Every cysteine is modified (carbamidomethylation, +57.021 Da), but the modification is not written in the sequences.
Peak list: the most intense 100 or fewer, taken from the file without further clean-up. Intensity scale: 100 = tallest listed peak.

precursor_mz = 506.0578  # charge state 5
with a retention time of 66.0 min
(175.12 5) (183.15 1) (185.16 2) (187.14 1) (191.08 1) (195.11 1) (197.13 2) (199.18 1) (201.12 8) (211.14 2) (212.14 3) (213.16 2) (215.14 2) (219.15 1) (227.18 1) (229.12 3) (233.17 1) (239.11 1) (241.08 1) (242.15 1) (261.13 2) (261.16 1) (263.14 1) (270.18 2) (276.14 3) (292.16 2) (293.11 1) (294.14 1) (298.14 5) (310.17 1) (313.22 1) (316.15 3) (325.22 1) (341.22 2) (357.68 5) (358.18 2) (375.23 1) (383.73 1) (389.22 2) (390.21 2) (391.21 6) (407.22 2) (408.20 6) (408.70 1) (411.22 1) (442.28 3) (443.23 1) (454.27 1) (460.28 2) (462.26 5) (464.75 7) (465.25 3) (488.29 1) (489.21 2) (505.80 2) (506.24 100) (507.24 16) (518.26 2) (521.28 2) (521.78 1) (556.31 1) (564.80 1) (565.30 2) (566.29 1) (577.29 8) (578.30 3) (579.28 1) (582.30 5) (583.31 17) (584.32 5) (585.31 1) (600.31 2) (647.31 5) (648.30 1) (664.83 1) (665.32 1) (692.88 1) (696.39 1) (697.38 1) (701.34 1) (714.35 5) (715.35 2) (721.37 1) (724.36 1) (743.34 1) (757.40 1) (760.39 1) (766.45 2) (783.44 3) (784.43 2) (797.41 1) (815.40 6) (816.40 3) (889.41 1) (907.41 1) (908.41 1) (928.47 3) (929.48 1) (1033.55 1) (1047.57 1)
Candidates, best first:
#1 KM(ox)LEEIM(ox)KYEASILTHDSSIR (99%)
Precursor error: +0.8 ppm | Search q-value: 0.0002 | Source protein: Fibrinogen gamma chain (FGG, P02679) | Location: 114-134
Assignments: y1 at 175.12; y3 at 375.23; y4 at 462.26; y5 at 577.29; y6 at 714.35; y6++ at 357.68; y7 at 815.40; y7++ at 408.20; y8 at 928.47; y8++ at 464.75; y9++ at 521.28; y10++ at 564.80; y11++ at 600.31; y12++ at 664.83; b2 at 276.14; b3 at 389.22; b3++ at 195.11; b4 at 518.26; b5 at 647.31; b6 at 760.39; b7 at 907.41; b12++ at 743.34; b2-CH4SO at 212.14; b3-CH4SO at 325.22; b4-CH4SO at 454.27; b6-CH4SO at 696.39; b7-H2O at 889.41; y6++ isotope at 358.18; y7++ isotope at 408.70; y8++ isotope at 465.25; y9++ isotope at 521.78; y5 isotope at 578.30; y6 isotope at 715.35; y7 isotope at 816.40; b7 isotope at 908.41; y8 isotope at 929.48

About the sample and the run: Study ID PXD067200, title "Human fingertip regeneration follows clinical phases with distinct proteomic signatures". Sample from Homo sapiens. Sample conditions: material: wound fluid; clinical group: fingertip amputation wound; treatment: silicone finger cap. Proteins were digested with trypsin. Source instrument: Q Exactive HF.